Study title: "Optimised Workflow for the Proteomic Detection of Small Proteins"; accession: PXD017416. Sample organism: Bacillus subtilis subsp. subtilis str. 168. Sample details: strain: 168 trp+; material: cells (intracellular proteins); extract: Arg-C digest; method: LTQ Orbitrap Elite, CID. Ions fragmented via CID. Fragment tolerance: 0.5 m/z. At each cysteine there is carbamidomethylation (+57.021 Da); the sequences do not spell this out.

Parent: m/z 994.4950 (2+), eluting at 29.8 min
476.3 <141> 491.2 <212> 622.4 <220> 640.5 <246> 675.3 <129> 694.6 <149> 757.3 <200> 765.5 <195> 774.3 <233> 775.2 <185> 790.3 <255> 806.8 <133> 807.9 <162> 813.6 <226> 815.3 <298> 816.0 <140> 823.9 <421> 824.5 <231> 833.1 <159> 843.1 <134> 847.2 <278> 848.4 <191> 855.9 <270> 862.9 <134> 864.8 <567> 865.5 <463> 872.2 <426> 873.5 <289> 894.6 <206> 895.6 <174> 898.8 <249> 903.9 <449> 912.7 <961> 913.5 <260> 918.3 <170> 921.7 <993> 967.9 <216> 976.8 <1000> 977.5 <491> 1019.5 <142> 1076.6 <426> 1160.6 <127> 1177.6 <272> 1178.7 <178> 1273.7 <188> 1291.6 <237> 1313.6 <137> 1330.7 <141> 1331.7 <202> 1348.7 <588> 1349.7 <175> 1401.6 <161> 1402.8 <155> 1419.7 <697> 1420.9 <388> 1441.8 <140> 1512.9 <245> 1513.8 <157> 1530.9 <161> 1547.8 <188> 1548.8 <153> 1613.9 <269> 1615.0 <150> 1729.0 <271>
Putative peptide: ELVVQAGNTGTQDKATDLQ, confident
Modifications: none; Theoretical neutral mass: 1986.9858 Da; Error: -5.2 ppm; Intensity explained: 52%; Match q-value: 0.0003; Organism: Bacillus subtilis; Residues whose order the peaks leave open: E1-L2, T11-Q12
Peaks accounted for:
476.3 <141>(y4) 491.2 <212>(n/a) 622.4 <220>(b6-H2O) 640.5 <246>(b6) 675.3 <129>(n/a) 694.6 <149>(n/a) 757.3 <200>(n/a) 765.5 <195>(n/a) 774.3 <233>(n/a) 775.2 <185>(n/a) 790.3 <255>(y7) 806.8 <133>(n/a) 807.9 <162>(n/a) 813.6 <226>(n/a) 815.3 <298>(n/a) 816.0 <140>(n/a) 823.9 <421>(y16(2+)) 824.5 <231>(n/a) 833.1 <159>(n/a) 843.1 <134>(n/a) 847.2 <278>(n/a) 848.4 <191>(n/a) 855.9 <270>(n/a) 862.9 <134>(n/a) 864.8 <567>(n/a) 865.5 <463>(n/a) 872.2 <426>(n/a) 873.5 <289>(y17(2+)) 894.6 <206>(b9-H2O) 895.6 <174>(n/a) 898.8 <249>(n/a) 903.9 <449>(n/a) 912.7 <961>(b9 or b18-H2O(2+)) 913.5 <260>(n/a) 918.3 <170>(n/a) 921.7 <993>(b18(2+)) 967.9 <216>(n/a) 976.8 <1000>(n/a) 977.5 <491>(n/a) 1019.5 <142>(y9) 1076.6 <426>(y10) 1160.6 <127>(y11-NH3) 1177.6 <272>(y11) 1178.7 <178>(y11+i) 1273.7 <188>(y12-H2O) 1291.6 <237>(y12) 1313.6 <137>(b13) 1330.7 <141>(y13-H2O) 1331.7 <202>(y13-NH3) 1348.7 <588>(y13) 1349.7 <175>(y13+i) 1401.6 <161>(n/a) 1402.8 <155>(n/a) 1419.7 <697>(y14) 1420.9 <388>(y14+i) 1441.8 <140>(b14) 1512.9 <245>(b15) 1513.8 <157>(b15+i) 1530.9 <161>(n/a) 1547.8 <188>(y15) 1548.8 <153>(y15+i) 1613.9 <269>(b16) 1615.0 <150>(b16+i) 1729.0 <271>(b17)